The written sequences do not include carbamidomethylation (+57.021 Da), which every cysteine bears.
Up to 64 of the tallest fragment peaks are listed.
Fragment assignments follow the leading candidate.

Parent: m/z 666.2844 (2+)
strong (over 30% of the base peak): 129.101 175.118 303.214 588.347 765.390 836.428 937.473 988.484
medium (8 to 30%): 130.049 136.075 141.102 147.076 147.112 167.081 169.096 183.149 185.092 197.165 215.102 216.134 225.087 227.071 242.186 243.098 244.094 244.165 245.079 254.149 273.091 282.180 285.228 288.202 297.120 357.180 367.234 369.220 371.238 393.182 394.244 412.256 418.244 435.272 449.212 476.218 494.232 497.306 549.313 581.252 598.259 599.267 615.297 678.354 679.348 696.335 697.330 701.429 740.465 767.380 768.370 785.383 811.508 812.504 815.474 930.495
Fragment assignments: 147.076 -> y1, 243.098 -> b2, 599.267 -> b5, 130.049 -> y1-NH3, 244.094 -> y2-NH3, 225.087 -> b2-H2O, 581.252 -> b5-H2O, 215.102 -> a2
Call: (ac)-EALQDVEDENQ
Assignment confidence: long shot
Could also be: none found
Measured neutral mass: 1330.554 Da

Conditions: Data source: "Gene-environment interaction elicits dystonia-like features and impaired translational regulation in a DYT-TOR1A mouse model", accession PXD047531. The biological material was derived from Mus musculus. Experimental condition: material: cerebral cortex; treatment: naive (no nerve injury); fraction: 5. Digest: trypsin. Run on Orbitrap Fusion, fragmented with HCD.